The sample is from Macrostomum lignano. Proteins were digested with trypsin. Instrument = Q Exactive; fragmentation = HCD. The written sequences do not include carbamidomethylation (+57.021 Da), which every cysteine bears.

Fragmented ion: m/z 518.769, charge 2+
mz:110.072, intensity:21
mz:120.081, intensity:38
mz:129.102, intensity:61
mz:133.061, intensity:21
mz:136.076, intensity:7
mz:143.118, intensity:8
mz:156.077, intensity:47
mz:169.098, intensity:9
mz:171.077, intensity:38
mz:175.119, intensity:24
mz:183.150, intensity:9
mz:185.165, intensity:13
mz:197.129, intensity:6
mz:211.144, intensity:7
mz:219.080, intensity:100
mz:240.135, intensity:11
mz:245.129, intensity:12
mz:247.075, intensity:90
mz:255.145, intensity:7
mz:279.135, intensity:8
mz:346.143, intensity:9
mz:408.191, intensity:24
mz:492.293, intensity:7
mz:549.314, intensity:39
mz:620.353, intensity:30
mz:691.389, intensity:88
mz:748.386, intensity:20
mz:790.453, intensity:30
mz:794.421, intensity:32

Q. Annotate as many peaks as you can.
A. 175.119 -> y1, 492.293 -> y4, 549.314 -> y5, 620.353 -> y6, 691.389 -> y7, 790.453 -> y8, 247.075 -> b2, 346.143 -> b3, 219.080 -> a2, 120.081 -> imm(F)

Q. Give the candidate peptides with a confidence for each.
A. DMVAAGFLGR
Confidence in the match: high, 99%
Runners-up: none

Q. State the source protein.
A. Trifunctional enzyme subunit alpha, mitochondrial (A0A1I8JDX9), residues 630 to 639 (other genes whose proteins hold it: 3).